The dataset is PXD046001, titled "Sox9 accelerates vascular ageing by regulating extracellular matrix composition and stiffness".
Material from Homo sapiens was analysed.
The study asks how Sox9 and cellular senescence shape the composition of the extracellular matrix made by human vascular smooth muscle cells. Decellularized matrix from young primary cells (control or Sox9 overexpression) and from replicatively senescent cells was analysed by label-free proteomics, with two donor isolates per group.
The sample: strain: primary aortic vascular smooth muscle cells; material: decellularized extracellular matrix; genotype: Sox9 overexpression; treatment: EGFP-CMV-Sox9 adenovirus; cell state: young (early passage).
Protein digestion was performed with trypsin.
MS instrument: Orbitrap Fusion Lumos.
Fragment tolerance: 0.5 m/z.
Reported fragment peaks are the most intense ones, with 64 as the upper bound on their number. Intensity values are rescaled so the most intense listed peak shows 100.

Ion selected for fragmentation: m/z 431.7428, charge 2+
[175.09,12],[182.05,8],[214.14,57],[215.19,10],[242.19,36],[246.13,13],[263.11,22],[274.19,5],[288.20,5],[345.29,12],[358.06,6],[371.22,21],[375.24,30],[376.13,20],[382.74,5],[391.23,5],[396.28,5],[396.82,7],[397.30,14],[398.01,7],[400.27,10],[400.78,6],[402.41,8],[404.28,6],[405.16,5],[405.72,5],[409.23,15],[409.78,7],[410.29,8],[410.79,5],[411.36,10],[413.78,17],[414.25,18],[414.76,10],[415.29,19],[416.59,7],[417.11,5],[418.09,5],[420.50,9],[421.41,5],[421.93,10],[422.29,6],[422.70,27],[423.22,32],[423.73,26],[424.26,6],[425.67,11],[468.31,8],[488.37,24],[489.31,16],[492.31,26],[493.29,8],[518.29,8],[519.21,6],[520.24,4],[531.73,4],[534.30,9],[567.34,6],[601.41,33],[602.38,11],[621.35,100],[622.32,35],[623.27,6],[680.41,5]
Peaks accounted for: {"y_1": 175.09, "y_2": 246.13, "y_3": 345.29, "y_4": 492.31, "y_5": 621.35, "b_2": 242.19, "b_3": 371.22, "b_4": 518.29, "a_2": 214.14, "parent-18(2+)": 423.22, "y_4 M+1": 493.29, "y_5 M+1": 622.32}
Rank 1: (cam)-ALEFVAR (toss-up, 55%); something unlisted (toss-up, 45%)
Observed mass: 861.471 Da